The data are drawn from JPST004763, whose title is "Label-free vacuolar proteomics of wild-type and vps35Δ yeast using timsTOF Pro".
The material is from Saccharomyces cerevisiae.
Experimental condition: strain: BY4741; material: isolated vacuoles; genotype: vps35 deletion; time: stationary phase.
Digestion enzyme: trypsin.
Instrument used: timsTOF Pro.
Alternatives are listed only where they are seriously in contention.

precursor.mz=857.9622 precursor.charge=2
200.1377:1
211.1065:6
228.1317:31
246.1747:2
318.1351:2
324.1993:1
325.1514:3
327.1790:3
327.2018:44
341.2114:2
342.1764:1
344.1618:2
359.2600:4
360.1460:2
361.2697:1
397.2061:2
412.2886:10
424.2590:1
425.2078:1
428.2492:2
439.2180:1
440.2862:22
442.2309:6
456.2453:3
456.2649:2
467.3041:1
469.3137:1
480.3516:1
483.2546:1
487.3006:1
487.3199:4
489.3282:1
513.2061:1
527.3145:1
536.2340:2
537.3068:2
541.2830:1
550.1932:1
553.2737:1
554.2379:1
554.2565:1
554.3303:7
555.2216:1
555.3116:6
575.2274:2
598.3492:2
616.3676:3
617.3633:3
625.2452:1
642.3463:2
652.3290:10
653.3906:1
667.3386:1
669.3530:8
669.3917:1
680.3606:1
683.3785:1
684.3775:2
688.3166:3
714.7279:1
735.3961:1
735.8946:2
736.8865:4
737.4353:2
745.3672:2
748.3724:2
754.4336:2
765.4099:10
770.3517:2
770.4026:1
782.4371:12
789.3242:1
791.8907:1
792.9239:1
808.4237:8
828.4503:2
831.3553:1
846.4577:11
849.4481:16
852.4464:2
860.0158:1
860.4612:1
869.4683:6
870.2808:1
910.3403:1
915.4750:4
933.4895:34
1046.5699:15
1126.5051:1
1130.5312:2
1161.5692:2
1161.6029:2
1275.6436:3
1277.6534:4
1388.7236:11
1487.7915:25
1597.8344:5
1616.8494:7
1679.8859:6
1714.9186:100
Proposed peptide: VQVINDISTEEQLVK, very strong, 99%
Molecular formula: C74H127N19O27; Theoretical neutral mass: 1713.9149 Da; Error: -2.9 ppm; Intensity explained: 78%; Cleavages seen: 11 of 14; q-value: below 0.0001; Species: Saccharomyces cerevisiae; Neutral mass: 1713.910 Da
Fragment annotation: {"y(3)+": 359.2600, "y(4)+": 487.3199, "y(5)+": 616.3676, "y(7)+": 846.4577, "y(8)+": 933.4895, "y(9)+": 1046.5699, "y(10)+": 1161.6029, "y(11)+": 1275.6436, "y(12)+": 1388.7236, "y(13)+": 1487.7915, "y(14)++": 808.4237, "b(2)+": 228.1317, "b(3)+": 327.2018, "b(4)+": 440.2862, "b(5)+": 554.3303, "b(6)+": 669.3530, "b(7)+": 782.4371, "b(8)+": 869.4683, "y(4)-H2O+": 469.3137, "y(5)-H2O+": 598.3492, "y(7)-H2O+": 828.4503, "y(8)-H2O+": 915.4750, "y(13)-H2O++": 735.3961, "y(13)-NH3++": 735.8946, "y(14)-H2O+": 1597.8344, "b(2)-NH3+": 211.1065, "b(5)-NH3+": 537.3068, "b(6)-NH3+": 652.3290, "b(7)-NH3+": 765.4099, "b(8)-NH3+": 852.4464, "a(2)+": 200.1377, "a(4)+": 412.2886, "precursor-NH3++": 849.4481, "precursor+": 1714.9186, "internal VIND": 442.2309, "internal INDI": 456.2453}